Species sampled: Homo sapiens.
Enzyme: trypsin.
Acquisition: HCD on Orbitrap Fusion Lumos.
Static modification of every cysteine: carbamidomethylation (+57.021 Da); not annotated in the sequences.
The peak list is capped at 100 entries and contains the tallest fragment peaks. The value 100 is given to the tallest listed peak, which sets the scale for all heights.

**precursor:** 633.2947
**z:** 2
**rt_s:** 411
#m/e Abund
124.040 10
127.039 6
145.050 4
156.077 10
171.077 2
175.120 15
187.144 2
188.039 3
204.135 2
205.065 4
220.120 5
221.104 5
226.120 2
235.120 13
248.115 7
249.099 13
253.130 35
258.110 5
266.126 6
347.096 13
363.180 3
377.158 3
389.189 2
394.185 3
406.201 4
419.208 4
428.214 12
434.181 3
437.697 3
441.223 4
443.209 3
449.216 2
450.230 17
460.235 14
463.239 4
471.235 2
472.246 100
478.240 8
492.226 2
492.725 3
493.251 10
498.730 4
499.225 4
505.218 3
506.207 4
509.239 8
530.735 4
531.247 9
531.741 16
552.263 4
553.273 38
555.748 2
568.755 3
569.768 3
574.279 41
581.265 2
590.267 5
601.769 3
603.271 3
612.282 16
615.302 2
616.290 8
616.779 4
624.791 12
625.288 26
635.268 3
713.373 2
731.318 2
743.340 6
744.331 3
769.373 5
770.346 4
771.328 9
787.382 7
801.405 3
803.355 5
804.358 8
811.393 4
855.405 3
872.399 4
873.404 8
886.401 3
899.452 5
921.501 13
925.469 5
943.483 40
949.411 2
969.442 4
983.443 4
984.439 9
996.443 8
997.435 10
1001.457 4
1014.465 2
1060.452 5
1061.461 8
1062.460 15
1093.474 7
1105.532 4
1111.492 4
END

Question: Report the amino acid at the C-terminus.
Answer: Histidine, H.

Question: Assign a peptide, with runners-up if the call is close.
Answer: QHQGAEHPQPH
Confidence: very high, 99%

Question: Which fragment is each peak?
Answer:
| m/z | ion |
|---|---|
| 156.08 | y(1) |
| 235.12 | y(2)-H2O |
| 248.12 | b(2)-H2O |
| 249.10 | b(2)-NH3 |
| 253.13 | y(2) |
| 266.13 | b(2) |
| 363.18 | y(3)-H2O |
| 377.16 | b(3)-NH3 |
| 394.19 | b(3) |
| 434.18 | b(4)-NH3 |
| 443.21 | b(8)++ |
| 460.24 | y(4)-H2O |
| 478.24 | y(4) |
| 492.23 | y(9)-NH3++ |
| 492.73 | y(9)-NH3++ M+1 |
| 505.22 | b(5)-NH3 |
| 555.75 | b(10)++ |
| 615.30 | y(5) |
| 624.79 | precursor-NH3++ |
| 744.33 | y(6) |
| 770.35 | b(7)-H2O |
| 771.33 | b(7)-NH3 |
| 872.40 | y(8) |
| 983.44 | y(9)-NH3 |
| 996.44 | b(9)-NH3 |
| 1093.47 | b(10)-NH3 |

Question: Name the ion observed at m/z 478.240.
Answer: m/z 478.240 corresponds to y(4), i.e. the last 4 residues (PQPH), charge 1+.

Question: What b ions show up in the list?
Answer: b2, b3, b8 and b10.

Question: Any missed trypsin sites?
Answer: Missed cleavages: none.

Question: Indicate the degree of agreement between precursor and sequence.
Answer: Computed m/z 633.2921, giving +4.0 ppm error.